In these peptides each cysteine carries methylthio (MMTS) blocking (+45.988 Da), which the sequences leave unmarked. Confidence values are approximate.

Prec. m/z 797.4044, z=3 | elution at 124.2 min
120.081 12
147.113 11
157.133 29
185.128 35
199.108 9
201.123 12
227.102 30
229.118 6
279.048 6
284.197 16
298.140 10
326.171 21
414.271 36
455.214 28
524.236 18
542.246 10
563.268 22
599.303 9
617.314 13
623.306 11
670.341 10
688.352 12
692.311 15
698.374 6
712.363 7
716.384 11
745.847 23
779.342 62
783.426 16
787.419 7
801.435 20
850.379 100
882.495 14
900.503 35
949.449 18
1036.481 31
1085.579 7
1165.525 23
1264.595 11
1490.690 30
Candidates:
1. AIVTTDSLVPEVESVASECPGLK | 0.99
Elemental formula: C102H172N24O37S2
Precursor error: +6.6 ppm
Precursor neutral mass: 2389.191 Da
Stretches of unproven order: A1-I2, T4-S7, P10-E11, P20-L22
Fragment annotation:
850.379 → y(8)
779.342 → y(7)
414.271 → y(4)
185.128 → b(2)
900.503 → b(9)
1036.481 → y(10)
227.102 → internal PE
1490.690 → y(14)
157.133 → a(2)
455.214 → internal PEVE
745.847 → y(14) 2+
1165.525 → y(11)
563.268 → y(5)
326.171 → internal VPE
801.435 → b(8)
949.449 → y(9)
284.197 → b(3)
783.426 → b(8)-H2O
692.311 → y(6)
882.495 → b(9)-H2O
201.123 → internal VT
688.352 → b(7)
1264.595 → y(12)
147.113 → y(1)
670.341 → b(7)-H2O
542.246 → internal PEVES
199.108 → internal PE-CO
229.118 → internal EV
279.048 → internal EC

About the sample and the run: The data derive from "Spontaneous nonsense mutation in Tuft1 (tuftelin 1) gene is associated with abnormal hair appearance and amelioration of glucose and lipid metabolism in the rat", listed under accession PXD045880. Material from Rattus norvegicus was analysed. The digesting enzyme was trypsin. Acquired on Orbitrap Exploris 480 with HCD.